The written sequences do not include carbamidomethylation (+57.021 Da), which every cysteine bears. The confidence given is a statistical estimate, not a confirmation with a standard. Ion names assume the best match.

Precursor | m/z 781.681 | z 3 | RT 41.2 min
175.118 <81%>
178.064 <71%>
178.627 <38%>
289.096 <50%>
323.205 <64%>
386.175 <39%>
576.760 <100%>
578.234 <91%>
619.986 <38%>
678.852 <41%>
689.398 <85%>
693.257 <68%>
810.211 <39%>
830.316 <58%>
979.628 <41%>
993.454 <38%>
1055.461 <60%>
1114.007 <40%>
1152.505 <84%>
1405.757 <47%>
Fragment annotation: 175.118 = y1 +R | 578.234 = y5 | 693.257 = y6 +D | 830.316 = y7 +H | 1055.461 = y9 +PK | 1152.505 = y10 +P | 576.760 = y10++ | 289.096 = b2 +CQ | 323.205 = internal-PPK
Plausible peptides: {"CQATFHVEFAPPKHDGACDR": 0.90}
PTMs: only the fixed ones | Intensity explained: 56% | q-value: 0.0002 | Neutral mass: 2342.021 Da

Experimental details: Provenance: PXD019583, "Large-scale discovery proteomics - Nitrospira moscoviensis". Material from Nitrospira moscoviensis was analysed. Conditions of this sample: run type: fraction series; strain: M-1; genome: NZ_CP011801.1; material: cells; medium: NOB mineral salts medium with nitrite; setting: membrane bioreactor, steady state; extract: soluble protein fraction, high pH reversed-phase fractionated; fraction: high pH fraction 5. Proteins were digested with trypsin. The mass spectrometer used for acquisition was Q Exactive.